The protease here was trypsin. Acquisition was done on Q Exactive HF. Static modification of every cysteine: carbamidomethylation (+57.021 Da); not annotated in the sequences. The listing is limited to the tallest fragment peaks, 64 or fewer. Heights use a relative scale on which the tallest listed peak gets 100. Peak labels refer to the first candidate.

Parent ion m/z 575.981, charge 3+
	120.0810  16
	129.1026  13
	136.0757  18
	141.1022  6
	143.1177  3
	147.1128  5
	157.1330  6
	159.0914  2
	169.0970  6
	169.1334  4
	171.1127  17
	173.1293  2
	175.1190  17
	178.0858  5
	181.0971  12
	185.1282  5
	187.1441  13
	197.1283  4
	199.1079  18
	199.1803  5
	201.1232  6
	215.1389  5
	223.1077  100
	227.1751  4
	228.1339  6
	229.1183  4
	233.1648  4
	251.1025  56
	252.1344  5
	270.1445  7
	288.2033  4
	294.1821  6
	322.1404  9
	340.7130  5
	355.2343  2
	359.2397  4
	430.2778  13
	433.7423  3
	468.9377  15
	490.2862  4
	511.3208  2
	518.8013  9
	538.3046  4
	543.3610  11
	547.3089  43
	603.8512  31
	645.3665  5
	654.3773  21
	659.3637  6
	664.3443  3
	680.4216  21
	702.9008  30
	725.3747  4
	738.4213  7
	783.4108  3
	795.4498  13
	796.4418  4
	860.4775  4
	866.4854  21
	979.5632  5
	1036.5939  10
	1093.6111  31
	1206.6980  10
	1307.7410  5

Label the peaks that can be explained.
{"a2": 223.1077, "b2": 251.1025, "y11²⁺": 547.3089, "y12²⁺": 603.8512, "y11": 1093.6111, "y14²⁺": 702.9008, "y13²⁺": 654.3773, "y8": 866.4854, "y6": 680.4216, "int(PT)": 199.1079, "imm. Y": 136.0757, "int(IG)": 171.1127, "y1": 175.1190, "y14³⁺": 468.9377, "y4": 430.2778, "y7": 795.4498, "int(TI-CO)": 187.1441, "int(PT-H2O)": 181.0971, "y5": 543.3610, "y10": 1036.5939, "y12": 1206.6980, "b3": 322.1404, "y10²⁺": 518.8013, "y15²⁺": 738.4213, "int(APT)": 270.1445, "int(IGG)": 228.1339, "int(LA-CO)": 157.1330, "int(AP-CO)": 141.1022, "int(AP)": 169.0970, "y6²⁺": 340.7130, "y13": 1307.7410, "int(TI)": 215.1389, "y13-H2O²⁺": 645.3665, "int(LA)": 185.1282, "int(APT-H2O)": 252.1344, "y9": 979.5632, "y3": 359.2397, "y9²⁺": 490.2862, "int(TI-H2O)": 197.1283, "y11-H2O²⁺": 538.3046, "y2": 288.2033, "int(IG-CO)": 143.1177, "y8²⁺": 433.7423}

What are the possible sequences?
SYAPTIGGLADHLAALR (firm, 99%)